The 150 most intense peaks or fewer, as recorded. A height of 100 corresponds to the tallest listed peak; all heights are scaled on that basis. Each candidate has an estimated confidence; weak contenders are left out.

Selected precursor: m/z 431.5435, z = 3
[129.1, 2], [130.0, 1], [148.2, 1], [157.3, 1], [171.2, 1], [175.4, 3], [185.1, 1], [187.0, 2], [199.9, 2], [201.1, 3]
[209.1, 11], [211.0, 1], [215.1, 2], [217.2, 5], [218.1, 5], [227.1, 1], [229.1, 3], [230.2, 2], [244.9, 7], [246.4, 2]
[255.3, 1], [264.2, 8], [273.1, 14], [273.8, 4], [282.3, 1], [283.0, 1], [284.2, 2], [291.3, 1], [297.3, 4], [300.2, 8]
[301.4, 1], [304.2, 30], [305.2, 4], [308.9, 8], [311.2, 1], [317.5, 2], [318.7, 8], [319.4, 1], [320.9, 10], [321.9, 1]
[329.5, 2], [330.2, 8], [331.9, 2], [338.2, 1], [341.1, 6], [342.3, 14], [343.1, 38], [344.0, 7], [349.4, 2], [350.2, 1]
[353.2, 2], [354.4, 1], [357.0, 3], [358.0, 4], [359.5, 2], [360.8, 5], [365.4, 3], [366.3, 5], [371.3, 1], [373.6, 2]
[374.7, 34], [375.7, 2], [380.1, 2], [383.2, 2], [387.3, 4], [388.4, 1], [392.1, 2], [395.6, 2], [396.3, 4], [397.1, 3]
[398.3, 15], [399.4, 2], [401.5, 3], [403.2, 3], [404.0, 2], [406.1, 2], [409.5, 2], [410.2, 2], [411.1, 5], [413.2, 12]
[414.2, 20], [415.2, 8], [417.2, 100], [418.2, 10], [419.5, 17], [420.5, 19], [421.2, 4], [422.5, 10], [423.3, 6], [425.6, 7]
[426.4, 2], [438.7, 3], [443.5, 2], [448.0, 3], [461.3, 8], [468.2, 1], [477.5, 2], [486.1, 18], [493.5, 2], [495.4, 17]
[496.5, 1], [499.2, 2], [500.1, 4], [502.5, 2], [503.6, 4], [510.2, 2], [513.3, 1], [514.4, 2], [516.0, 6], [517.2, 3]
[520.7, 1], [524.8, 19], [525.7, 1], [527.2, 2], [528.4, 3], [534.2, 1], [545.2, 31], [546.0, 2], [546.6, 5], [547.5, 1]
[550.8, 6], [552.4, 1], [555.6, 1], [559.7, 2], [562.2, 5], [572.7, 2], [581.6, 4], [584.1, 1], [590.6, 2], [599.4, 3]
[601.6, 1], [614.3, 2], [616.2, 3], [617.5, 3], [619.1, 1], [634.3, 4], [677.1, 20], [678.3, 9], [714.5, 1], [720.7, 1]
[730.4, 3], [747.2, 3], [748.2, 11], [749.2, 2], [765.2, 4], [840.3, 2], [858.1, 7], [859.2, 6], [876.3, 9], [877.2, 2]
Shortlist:
#1 MLTDTDAQLER (99%)
Mods: none; Chemical formula: C52H89N15O21S; Calculated mass: 1291.6078 Da; Matched intensity: 38%; Backbone bonds with an ion: 6 of 10; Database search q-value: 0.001; Source protein: Arabinogalactan oligomer / maltooligosaccharide transport system substrate-binding protein (SAMN02745229_03142, A0A1M6BE07); Position in protein: 356-366; Protein's organism: Butyrivibrio fibrisolvens; Neutral mass: 1291.609 Da; Residues whose order the peaks leave open: M1-L2, T3-T5, E10-R11
Marked peaks: 209.1 -> y3²⁺; 304.2 -> y2; 374.7 -> b7²⁺; 417.2 -> y3; 418.2 -> y3 M+1; 486.1 -> b9-H2O²⁺; 495.4 -> b9²⁺; 524.8 -> y9²⁺; 545.2 -> y4; 562.2 -> b5; 677.1 -> b6; 678.3 -> b6 M+1; 748.2 -> b7; 749.2 -> b7 M+1; 876.3 -> b8; 877.2 -> b8 M+1

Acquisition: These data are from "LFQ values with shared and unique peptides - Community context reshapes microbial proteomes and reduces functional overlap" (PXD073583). Recorded for this sample: medium: YCFA medium. Proteins were cut into peptides with trypsin. Precursors were fragmented using CID. Low-resolution MS/MS; allow 0.5 m/z on fragment masses.